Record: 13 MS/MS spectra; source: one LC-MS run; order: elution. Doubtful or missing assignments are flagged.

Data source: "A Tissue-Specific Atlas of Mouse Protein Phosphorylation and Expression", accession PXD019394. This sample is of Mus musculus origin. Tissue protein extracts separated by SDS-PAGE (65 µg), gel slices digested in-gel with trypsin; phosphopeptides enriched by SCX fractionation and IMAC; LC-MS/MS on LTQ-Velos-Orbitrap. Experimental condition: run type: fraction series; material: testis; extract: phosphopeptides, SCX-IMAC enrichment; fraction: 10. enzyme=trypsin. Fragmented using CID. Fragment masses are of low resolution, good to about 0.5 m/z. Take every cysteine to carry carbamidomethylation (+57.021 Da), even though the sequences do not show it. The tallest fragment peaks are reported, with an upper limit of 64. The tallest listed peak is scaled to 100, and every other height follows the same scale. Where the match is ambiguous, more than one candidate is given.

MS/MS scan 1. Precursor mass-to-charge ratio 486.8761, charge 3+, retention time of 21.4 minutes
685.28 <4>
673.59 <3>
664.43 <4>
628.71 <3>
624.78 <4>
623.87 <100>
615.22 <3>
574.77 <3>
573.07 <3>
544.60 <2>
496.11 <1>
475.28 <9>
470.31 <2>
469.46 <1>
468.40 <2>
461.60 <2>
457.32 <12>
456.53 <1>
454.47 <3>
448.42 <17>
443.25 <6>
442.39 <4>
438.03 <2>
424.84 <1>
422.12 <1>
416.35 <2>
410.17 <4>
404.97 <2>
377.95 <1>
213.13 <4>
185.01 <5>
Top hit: LVTGDRNNS(ph)SCR
How sure: good
Other contenders: LVTGDRNNSS(ph)CR (speculative)
Fragment ions, taking the likeliest candidate:
ion	m/z
b2	213.13
y10-H3PO4++	574.77
y10++	623.87
y11++	673.59
y5-H2O	685.28

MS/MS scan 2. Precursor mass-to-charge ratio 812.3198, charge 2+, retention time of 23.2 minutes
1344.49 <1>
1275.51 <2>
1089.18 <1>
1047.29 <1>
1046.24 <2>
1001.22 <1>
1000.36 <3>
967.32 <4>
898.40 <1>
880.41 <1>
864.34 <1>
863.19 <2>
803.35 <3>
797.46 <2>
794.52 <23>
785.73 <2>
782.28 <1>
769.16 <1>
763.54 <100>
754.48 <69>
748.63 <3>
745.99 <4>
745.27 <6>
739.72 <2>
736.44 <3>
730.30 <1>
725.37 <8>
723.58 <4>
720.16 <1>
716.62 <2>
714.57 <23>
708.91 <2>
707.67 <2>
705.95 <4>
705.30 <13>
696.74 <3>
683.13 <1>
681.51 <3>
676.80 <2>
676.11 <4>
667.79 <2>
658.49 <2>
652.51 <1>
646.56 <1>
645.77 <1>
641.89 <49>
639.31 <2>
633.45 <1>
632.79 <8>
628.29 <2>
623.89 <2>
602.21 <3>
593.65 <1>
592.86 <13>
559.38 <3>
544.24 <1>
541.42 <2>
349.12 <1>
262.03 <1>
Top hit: SSS(ph)PGQHHS(ph)PLSSR
How sure: good
Other contenders: none in contention
Fragment ions:
ion	m/z
y5-H2O	541.42
y5	559.38
y11-H3PO4++	592.86
y11++	641.89
p-H3PO4++	763.54
p-H2O++	803.35
b9-H3PO4	967.32
y8	1000.36
y8 M+1	1001.22
b11	1275.51

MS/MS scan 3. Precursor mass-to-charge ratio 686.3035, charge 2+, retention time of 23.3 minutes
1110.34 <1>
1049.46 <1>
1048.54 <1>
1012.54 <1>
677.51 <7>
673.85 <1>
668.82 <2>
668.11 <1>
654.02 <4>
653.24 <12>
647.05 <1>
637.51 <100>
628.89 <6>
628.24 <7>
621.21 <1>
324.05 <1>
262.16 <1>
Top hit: RS(ph)GATGGLSGGESR
How sure: tentative
Other contenders: RSGATGGLS(ph)GGESR (speculative)
Fragment ions, taking the likeliest candidate:
ion	m/z
y2	262.16
b2	324.05
p-H3PO4++	637.51
p-H2O++	677.51
b12-H3PO4	1012.54
b12	1110.34

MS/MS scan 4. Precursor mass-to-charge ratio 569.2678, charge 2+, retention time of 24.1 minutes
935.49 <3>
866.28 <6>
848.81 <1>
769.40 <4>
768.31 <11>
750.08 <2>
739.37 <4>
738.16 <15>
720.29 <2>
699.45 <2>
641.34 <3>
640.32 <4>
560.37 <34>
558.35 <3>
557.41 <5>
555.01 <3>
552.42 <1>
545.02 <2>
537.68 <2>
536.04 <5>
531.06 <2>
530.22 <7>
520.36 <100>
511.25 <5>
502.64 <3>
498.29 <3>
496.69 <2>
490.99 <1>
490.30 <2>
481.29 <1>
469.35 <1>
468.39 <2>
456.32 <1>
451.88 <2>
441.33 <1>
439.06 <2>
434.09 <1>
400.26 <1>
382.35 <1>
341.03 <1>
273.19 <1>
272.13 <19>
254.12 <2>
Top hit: ASLKPSDS(ph)PR
How sure: firm
Other contenders: none in contention
Fragment ions:
ion	m/z
y2 or b3	272.13
y8++	490.30
p-H3PO4++	520.36
y4-H2O	536.04
p-H2O++	560.37
y6-H3PO4	640.32
y6	738.16
y7-H3PO4 or b8-H3PO4	768.31

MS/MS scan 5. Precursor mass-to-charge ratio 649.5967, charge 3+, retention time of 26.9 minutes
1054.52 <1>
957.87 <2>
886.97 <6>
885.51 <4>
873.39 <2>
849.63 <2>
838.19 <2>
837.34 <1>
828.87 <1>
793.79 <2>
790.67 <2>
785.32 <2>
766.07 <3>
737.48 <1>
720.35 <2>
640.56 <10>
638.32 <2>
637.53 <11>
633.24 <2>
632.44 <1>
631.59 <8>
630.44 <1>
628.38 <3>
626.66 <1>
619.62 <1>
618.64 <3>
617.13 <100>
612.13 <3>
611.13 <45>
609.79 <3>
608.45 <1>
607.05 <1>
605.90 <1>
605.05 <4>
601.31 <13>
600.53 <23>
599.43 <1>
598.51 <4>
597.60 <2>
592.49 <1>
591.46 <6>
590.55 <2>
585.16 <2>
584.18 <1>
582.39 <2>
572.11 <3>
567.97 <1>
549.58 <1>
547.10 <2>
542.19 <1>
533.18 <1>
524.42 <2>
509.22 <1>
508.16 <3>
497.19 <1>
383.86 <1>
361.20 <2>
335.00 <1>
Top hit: RVIENTDGS(ph)EEEM(ox)DAR
How sure: good
Other contenders: none in contention
Fragment ions:
ion	m/z
y3	361.20
y4	508.16
y4 M+1	509.22
b10++	591.46
p-H3PO4+++	617.13
y5	637.53
b13++	793.79
b8	885.51

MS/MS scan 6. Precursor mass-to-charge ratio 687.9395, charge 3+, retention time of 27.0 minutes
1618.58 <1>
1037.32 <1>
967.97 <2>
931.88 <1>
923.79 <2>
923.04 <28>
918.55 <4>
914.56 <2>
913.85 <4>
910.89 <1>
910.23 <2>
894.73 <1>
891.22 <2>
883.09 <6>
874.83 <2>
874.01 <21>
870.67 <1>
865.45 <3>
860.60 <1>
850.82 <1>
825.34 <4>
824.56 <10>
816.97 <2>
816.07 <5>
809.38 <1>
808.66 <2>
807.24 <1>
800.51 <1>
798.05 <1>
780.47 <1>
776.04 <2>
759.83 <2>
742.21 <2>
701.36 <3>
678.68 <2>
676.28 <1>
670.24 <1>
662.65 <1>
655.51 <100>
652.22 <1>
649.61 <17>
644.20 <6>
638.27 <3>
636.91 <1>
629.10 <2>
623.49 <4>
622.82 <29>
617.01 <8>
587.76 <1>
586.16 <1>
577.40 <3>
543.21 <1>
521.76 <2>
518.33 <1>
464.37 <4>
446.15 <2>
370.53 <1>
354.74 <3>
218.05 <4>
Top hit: KAVES(ph)T(ph)DEDHQTDLDAK
How sure: firm
Other contenders: none in contention
Fragment ions:
ion	m/z
y2	218.05
y8++	464.37
p-H3PO4+++	655.51
b13-H3PO4++	759.83
b14++	865.45
b15-H3PO4++ or y14-NH3++	874.01
y15-H3PO4++	883.09
b7	891.22
b15-H2O++	913.85
y16-H3PO4++	918.55
b15++ or y15-H2O++	923.04
b9-H3PO4	1037.32

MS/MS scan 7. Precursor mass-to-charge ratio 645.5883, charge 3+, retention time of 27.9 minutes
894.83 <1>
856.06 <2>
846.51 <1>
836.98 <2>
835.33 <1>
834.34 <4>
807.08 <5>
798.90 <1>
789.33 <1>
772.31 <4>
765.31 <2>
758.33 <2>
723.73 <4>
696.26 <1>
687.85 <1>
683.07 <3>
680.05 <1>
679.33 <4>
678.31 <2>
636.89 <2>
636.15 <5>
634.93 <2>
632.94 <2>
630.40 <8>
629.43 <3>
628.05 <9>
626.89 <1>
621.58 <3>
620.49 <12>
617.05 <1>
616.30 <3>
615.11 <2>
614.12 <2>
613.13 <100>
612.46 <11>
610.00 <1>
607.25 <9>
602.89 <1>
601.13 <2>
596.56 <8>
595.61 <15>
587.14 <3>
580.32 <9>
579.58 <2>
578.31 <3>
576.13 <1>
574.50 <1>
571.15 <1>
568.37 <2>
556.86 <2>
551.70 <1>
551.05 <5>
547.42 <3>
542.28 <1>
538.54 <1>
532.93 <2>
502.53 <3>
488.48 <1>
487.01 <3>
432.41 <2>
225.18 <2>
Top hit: SHS(ph)ADS(ph)RAEGVSDTVEK
How sure: fair
Other contenders: S(ph)HSADS(ph)RAEGVSDTVEK (speculative)
Fragment ions, taking the likeliest candidate:
ion	m/z
b2	225.18
b9-H3PO4++	502.53
b5	578.31
y11++	595.61
p-H3PO4+++	613.13
b11-H2O++	620.49
b11++	629.43
y12-H3PO4++	630.40
y12++	679.33
y15-H3PO4++	807.08
y8	834.34
y8 M+1	835.33
y15++	856.06

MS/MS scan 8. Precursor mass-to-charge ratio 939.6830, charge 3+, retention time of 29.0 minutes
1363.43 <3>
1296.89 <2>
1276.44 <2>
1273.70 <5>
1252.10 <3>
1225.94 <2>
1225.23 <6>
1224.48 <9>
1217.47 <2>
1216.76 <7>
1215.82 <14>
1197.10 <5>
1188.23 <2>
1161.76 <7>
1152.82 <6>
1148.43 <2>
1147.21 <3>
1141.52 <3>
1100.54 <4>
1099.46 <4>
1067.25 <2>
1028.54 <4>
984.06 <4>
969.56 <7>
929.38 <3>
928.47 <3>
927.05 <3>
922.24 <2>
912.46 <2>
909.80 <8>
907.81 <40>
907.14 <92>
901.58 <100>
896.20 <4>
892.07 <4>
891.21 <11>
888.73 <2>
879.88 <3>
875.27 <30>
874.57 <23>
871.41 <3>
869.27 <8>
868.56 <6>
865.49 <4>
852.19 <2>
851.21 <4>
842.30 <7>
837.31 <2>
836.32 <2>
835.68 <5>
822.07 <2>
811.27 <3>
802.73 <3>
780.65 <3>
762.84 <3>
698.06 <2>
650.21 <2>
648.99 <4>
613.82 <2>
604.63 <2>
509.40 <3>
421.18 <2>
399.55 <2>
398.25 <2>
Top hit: CEES(ph)GLERGEEQEHSEPEEGS(ph)PR
How sure: tentative
Other contenders: CEESGLERGEEQEHS(ph)EPEEGS(ph)PR (speculative)
Fragment ions, taking the likeliest candidate:
ion	m/z
y4-H3PO4	398.25
p-H3PO4+++	907.14
y9-H3PO4	969.56
y21-H3PO4++	1215.82
b21-H3PO4++	1224.48

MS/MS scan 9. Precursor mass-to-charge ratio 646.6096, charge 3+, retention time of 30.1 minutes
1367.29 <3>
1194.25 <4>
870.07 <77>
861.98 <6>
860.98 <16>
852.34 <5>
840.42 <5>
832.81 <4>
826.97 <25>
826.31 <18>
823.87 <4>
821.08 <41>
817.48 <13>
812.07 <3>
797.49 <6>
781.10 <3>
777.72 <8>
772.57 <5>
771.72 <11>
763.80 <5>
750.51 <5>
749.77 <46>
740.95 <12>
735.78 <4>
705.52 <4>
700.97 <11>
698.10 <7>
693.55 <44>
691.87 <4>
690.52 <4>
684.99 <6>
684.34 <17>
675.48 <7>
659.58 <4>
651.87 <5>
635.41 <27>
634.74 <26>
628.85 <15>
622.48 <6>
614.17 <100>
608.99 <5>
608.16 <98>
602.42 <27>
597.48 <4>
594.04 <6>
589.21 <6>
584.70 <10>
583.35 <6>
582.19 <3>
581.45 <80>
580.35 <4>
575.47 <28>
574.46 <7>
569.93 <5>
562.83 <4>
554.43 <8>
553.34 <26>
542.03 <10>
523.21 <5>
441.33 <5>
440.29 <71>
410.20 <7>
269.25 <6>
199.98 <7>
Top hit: AQSGTDS(ph)S(ph)PEHKIPAPR
How sure: fair
Other contenders: AQSGT(ph)DSS(ph)PEHKIPAPR (speculative); AQSGT(ph)DS(ph)SPEHKIPAPR (speculative)
Fragment ions, taking the likeliest candidate:
ion	m/z
b2	199.98
b3-H2O	269.25
y4	440.29
y4 M+1	441.33
b6-H2O	542.03
y5	553.34
y5 M+1	554.43
p-H3PO4+++	614.17
b12-H2O++	684.34
b12++	693.55
b13-H3PO4++	700.97
b13-H2O++	740.95
b13++	749.77
y14-H3PO4++	777.72
y14-H2O++	817.48
y15-H3PO4++	821.08
y14++	826.31
y15-H2O++	860.98
y15++	870.07

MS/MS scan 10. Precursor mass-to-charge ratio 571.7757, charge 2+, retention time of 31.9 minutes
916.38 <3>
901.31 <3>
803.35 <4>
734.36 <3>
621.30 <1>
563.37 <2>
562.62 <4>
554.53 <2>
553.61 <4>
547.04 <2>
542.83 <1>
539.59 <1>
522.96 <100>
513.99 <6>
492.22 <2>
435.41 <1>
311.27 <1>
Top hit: none found

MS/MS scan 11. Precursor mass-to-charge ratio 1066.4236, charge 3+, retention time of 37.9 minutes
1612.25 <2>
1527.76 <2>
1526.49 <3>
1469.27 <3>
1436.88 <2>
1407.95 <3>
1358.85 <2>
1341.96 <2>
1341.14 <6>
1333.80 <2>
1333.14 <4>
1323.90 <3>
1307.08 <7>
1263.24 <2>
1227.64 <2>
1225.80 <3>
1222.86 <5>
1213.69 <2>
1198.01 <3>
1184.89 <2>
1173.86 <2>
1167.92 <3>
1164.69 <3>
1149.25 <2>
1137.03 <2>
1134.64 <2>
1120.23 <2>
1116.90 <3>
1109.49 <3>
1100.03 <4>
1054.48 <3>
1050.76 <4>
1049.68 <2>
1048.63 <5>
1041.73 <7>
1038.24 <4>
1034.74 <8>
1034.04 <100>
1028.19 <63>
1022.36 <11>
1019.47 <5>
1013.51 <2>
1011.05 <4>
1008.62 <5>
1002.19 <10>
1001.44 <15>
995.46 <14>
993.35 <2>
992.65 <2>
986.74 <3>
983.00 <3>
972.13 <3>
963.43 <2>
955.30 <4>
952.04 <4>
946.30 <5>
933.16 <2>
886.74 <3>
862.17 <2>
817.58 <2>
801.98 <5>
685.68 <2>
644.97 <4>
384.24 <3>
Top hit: (pyro)-QSNAS(ph)SDVEVEEKETNVS(ph)KEDTDQEEK
How sure: speculative
Other contenders: (pyro)-QSNASSDVEVEEKET(ph)NVS(ph)KEDTDQEEK (speculative); (pyro)-QSNAS(ph)S(ph)DVEVEEKETNVSKEDTDQEEK (speculative); (pyro)-QSNASS(ph)DVEVEEKETNVS(ph)KEDTDQEEK (speculative)
Fragment ions, taking the likeliest candidate:
ion	m/z
b4	384.24
y13++	801.98
y14-H3PO4++	817.58
b17++	955.30
y8	993.35
p-H3PO4+++	1034.04
b23++	1333.14
y23-H3PO4++	1358.85

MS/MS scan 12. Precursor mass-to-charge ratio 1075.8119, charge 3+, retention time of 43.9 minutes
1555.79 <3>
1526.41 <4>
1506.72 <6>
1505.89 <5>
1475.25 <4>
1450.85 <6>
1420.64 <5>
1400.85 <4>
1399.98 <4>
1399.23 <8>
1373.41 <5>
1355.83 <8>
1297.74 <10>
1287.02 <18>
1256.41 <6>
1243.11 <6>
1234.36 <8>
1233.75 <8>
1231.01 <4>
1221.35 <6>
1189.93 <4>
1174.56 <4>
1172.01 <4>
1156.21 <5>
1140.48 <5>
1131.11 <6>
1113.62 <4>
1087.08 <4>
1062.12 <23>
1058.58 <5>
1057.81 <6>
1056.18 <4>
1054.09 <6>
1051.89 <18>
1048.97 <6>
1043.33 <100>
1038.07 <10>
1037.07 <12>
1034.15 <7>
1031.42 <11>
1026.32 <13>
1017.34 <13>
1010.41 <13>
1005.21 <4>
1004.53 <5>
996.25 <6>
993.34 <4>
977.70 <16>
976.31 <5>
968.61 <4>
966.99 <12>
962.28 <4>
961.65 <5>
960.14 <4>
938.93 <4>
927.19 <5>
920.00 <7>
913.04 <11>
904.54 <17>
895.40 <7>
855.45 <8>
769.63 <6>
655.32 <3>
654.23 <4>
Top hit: LTLTSDESTLIEDGNGRSDGS(ph)LDDGDGIHR
How sure: fair
Other contenders: LTLTSDESTLIEDGNGRS(ph)DGSLDDGDGIHR (speculative)
Fragment ions, taking the likeliest candidate:
ion	m/z
y6	654.23
y17-H3PO4++	855.45
y17++	904.54
y18-H3PO4++	913.04
y27+++	966.99
y19-H3PO4++	977.70
y19-H2O++	1017.34
y19++	1026.32
b20++	1031.42
y20-H3PO4++	1034.15
p-H3PO4+++	1043.33
b11	1174.56
y11	1221.35
y23++	1233.75
b24++	1287.02
y25++	1355.83
y26++	1399.23

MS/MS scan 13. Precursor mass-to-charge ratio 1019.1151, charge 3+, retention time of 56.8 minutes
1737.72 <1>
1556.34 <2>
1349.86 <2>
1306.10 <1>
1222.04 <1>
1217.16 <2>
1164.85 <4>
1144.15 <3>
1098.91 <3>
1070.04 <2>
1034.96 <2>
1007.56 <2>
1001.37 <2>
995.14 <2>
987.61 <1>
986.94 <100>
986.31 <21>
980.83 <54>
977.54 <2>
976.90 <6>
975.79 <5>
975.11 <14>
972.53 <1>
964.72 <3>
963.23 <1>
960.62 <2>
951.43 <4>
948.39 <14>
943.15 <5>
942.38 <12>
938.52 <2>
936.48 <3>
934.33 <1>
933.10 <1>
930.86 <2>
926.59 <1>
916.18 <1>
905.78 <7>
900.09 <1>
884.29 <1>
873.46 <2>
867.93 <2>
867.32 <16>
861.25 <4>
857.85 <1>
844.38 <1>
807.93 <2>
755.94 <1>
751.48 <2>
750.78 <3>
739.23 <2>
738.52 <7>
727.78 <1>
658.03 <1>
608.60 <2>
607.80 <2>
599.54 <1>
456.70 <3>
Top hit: DQDS(ph)SDDERALEDWVSSETTALPRPR
How sure: tentative
Other contenders: DQDSS(ph)DDERALEDWVSSETTALPRPR (tentative)
Fragment ions, taking the likeliest candidate:
ion	m/z
y19+++	738.52
y13++	750.78
y23-H3PO4+++	867.32
y25-H3PO4+++	948.39
y25-H2O+++ or y25-NH3+++	975.11
y25+++	980.83
p-H3PO4+++	986.94